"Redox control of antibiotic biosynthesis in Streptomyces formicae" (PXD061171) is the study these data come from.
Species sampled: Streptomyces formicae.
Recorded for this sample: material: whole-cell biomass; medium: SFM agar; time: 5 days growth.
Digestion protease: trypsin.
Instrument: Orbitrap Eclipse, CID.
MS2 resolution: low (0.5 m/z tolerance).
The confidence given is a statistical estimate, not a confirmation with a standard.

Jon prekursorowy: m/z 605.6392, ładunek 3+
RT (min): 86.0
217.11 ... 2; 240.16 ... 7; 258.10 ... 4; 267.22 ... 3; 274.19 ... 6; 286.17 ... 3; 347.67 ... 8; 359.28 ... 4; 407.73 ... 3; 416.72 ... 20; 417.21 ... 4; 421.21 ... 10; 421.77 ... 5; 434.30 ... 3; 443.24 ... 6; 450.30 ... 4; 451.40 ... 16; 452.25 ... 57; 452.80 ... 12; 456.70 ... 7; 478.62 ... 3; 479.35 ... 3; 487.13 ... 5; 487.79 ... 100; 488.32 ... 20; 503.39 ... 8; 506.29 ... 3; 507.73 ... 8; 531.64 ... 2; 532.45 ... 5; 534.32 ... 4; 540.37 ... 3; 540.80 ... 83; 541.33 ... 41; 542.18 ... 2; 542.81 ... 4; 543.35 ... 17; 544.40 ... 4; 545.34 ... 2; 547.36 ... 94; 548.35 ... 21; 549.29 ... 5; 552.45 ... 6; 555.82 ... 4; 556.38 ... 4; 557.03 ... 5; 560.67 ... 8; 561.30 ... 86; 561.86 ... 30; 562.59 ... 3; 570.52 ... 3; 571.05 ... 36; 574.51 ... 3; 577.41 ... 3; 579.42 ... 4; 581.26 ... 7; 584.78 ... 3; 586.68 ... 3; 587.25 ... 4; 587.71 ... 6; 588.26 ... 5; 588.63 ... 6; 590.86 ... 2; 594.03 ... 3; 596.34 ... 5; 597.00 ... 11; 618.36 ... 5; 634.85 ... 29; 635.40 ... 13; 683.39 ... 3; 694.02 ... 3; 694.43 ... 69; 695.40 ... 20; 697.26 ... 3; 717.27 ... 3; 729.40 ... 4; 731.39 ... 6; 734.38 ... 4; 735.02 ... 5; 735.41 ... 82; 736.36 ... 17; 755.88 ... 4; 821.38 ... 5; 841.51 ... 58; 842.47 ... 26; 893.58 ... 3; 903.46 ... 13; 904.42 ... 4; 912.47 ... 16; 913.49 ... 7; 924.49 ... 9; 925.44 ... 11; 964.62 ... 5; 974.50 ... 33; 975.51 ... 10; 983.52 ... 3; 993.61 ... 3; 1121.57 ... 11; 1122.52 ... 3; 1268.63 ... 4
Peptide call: (+304.21)-EDGEPAAFFPFQR - 99%
Modified residues: a TMTpro tag on the N-terminus; Molecular formula: C78[13C]7H120N18[15N]2O24; Theoretical neutral mass: 1813.8960 Da; Intensity explained: 66%; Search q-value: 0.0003; Taxon: Streptomyces formicae; Observed mass: 1813.896 Da
Identified fragments:
y2-17	286.17
y5(2+)	347.67
b5(2+)	416.72
y6(2+)	421.21
b1	434.30
y3	450.30
b6(2+)	452.25
b7(2+)	487.79
y9(2+)	540.80
y4	547.36
y4 13C	548.35
b8(2+)	561.30
b9(2+)	634.85
y5	694.43
y5 13C	695.40
b4	735.41
b4 13C	736.36
y6	841.51
y6 13C	842.47
b6	903.46
b6 13C	904.42
y7	912.47
y7 13C	913.49
b7	974.50
b7 13C	975.51
y8	983.52
b8	1121.57
b8 13C	1122.52
b9	1268.63